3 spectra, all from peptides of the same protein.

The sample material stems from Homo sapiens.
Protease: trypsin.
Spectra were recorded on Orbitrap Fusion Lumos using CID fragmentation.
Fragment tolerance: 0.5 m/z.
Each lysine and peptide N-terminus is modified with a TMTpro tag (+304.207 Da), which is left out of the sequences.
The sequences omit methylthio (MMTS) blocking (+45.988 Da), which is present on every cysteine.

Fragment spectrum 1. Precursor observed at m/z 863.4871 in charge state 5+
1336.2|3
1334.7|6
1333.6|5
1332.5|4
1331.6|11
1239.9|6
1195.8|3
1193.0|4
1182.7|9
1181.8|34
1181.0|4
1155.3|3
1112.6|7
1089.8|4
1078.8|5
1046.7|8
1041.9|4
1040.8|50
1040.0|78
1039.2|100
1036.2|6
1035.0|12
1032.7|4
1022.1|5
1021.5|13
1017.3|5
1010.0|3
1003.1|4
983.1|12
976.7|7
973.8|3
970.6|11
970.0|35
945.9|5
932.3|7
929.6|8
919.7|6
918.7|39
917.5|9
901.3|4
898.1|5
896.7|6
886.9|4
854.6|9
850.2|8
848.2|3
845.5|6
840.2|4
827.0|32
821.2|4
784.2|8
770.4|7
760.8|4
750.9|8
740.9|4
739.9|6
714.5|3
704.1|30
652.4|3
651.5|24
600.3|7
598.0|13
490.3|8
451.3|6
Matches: {"KLETNPDIKPSNVEPMEKEFGLCK": 0.99}
Marked peaks: y1 451.3 | b3^2+ 490.3 | b5^2+ 598.0 | y2 600.3 | b7^2+ 704.1 | y4 770.4 | b14^3+ 827.0 | y5 917.5 | y10^2+ 918.7 | y17^3+ 970.0 | y11^2+ 983.1 | y12^2+ 1032.7 | y19^3+ 1040.8 | y6 1046.7 | y15^2+ 1181.8 | b14^2+ 1239.9

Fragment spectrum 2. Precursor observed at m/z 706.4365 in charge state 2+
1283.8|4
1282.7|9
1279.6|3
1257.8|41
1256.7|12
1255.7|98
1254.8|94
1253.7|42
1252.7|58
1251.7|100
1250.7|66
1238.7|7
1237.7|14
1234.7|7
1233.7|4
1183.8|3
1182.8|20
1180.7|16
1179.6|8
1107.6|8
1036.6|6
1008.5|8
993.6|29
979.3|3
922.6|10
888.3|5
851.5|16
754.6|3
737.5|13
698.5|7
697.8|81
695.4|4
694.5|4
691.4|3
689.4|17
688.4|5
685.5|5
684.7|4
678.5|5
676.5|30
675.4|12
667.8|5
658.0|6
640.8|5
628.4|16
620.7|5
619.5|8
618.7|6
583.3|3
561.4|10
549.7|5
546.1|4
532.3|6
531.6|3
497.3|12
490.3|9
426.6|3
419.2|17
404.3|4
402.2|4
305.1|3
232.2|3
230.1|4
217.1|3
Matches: {"KNAAPFR": 0.98}
Marked peaks: y2-NH3 305.1 | y3-NH3 402.2 | y3 419.2 | y4 490.3 | b4^2+ 497.3 | y5 561.4 | y6 675.4 | precursor-H2O^2+ 697.8 | b1 737.5 | b2 851.5 | b3 922.6 | b4 993.6 | b6 1237.7 | b6 iso1 1238.7

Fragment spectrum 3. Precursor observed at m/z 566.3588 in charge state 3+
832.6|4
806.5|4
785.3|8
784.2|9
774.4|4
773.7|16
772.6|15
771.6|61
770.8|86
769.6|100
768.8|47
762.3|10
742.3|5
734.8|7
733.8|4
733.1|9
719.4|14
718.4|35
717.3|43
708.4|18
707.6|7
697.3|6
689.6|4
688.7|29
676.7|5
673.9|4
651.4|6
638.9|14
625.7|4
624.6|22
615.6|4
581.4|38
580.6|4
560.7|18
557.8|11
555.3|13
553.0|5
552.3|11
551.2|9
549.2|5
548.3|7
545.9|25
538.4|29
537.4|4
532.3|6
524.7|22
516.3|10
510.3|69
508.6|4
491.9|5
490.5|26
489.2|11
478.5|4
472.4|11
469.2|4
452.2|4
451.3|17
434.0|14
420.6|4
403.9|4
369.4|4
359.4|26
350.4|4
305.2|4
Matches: {"KELPTVVFR": 0.95}
Marked peaks: b2^2+ 434.0 | b3^2+ 490.5 | precursor-H2O^3+ 560.7 | b6^2+ 638.9 | b7^2+ 688.7 | b8^2+ 762.3

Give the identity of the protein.
Guanine nucleotide-binding protein-like 3 (GNL3, Q9BVP2).

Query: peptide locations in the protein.
KLETNPDIKPSNVEPMEKEFGLCK (91-114), KELPTVVFR (197-205), KNAAPFR (224-230).

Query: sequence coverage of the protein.
40 of 549 residues, which is 7%.